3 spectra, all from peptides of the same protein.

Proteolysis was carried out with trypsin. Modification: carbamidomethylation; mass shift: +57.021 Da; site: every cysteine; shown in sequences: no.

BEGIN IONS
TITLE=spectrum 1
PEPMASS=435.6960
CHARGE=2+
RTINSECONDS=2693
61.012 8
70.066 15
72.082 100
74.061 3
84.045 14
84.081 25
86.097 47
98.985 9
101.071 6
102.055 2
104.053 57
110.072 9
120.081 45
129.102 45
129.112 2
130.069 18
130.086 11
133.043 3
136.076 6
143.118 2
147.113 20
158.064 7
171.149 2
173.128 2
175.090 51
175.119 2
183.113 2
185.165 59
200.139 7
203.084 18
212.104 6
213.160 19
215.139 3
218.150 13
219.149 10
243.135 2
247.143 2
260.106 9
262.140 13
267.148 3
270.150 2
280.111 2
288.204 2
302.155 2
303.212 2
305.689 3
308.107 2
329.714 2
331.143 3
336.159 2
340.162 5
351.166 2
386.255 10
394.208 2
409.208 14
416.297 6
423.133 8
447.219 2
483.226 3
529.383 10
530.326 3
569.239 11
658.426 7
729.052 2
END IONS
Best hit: MAVCFDK, highly likely
Fragment matches:
m/z 147.11: y1
m/z 262.14: y2
m/z 409.21: y3
m/z 569.24: y4
m/z 203.08: b2
m/z 302.16: b3
m/z 129.10: y1-H2O
m/z 130.09: y1-NH3
m/z 175.09: a2
m/z 260.11: VC internal
m/z 280.11: CF-CO internal
m/z 308.11: CF internal
m/z 331.14: AVC internal
m/z 423.13: CFD internal
m/z 72.08: V immonium
m/z 84.08: K-NH3 immonium
m/z 104.05: M immonium
m/z 120.08: F immonium
m/z 133.04: C(cam) immonium

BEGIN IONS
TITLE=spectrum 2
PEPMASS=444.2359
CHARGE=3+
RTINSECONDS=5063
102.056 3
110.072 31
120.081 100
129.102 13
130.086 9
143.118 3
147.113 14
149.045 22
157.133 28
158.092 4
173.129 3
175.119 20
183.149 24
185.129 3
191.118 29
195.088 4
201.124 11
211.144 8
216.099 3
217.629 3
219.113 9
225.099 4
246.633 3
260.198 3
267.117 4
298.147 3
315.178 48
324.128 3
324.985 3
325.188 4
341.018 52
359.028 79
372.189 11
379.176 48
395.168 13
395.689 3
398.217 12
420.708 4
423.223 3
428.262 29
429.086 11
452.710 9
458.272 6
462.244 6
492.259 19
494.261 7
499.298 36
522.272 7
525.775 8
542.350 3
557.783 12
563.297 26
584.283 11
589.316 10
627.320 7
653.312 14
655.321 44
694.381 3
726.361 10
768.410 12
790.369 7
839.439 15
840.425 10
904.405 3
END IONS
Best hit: FLHGEAIAIGM(+15.99)R, almost certain
Fragment matches:
m/z 175.12: y1
m/z 379.18: y3
m/z 492.26: y4
m/z 246.63: y4++
m/z 563.30: y5
m/z 398.22: b3
m/z 584.28: b5
m/z 655.32: b6
m/z 768.41: b7
m/z 839.44: b8
m/z 158.09: y1-NH3
m/z 315.18: y3-CH4SO
m/z 428.26: y4-CH4SO
m/z 499.30: y5-CH4SO
m/z 627.32: a6
m/z 324.13: HGE internal
m/z 395.17: HGEA internal
m/z 102.06: E immonium
m/z 110.07: H immonium
m/z 120.08: F immonium

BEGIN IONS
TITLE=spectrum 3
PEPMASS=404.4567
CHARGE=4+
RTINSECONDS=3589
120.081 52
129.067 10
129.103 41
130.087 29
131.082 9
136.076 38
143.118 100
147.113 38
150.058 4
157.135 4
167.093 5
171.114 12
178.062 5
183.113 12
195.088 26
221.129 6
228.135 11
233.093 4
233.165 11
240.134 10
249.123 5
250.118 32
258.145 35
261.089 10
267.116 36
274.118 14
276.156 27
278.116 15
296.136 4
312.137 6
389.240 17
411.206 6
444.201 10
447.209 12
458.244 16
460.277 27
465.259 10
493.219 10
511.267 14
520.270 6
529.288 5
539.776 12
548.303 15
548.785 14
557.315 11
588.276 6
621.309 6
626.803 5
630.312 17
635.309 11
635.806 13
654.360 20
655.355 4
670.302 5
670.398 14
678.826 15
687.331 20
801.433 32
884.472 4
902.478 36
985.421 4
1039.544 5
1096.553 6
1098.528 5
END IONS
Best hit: AGLNYGHTFGHAIEK, almost certain
Fragment matches:
m/z 147.11: y1
m/z 276.16: y2
m/z 389.24: y3
m/z 460.28: y4
m/z 654.36: y6
m/z 801.43: y7
m/z 902.48: y8
m/z 1039.54: y9
m/z 520.27: y9++
m/z 1096.55: y10
m/z 548.79: y10++
m/z 630.31: y11++
m/z 687.33: y12++
m/z 129.07: b2
m/z 129.10: y1-H2O
m/z 130.09: y1-NH3
m/z 258.15: y2-H2O
m/z 884.47: y8-H2O
m/z 511.27: y9-H2O++
m/z 539.78: y10-H2O++
m/z 621.31: y11-H2O++
m/z 678.83: y12-NH3++
m/z 143.12: GL-CO internal
m/z 167.09: GH-CO internal
m/z 171.11: GL internal
m/z 195.09: GH internal
m/z 221.13: TF-CO internal
m/z 228.14: LN internal
m/z 249.12: TF internal
m/z 250.12: NY-CO internal
m/z 278.12: NY internal
m/z 296.14: GHT internal
m/z 120.08: F immonium
m/z 136.08: Y immonium

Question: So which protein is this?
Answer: 3-dehydroquinate synthase (aroB, P56081, Helicobacter pylori).

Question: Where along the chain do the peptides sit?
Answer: MAVCFDK (178-184), AGLNYGHTFGHAIEK (225-239), FLHGEAIAIGMR (246-257).

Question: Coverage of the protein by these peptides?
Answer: Out of 343 residues, 34; that is 10%.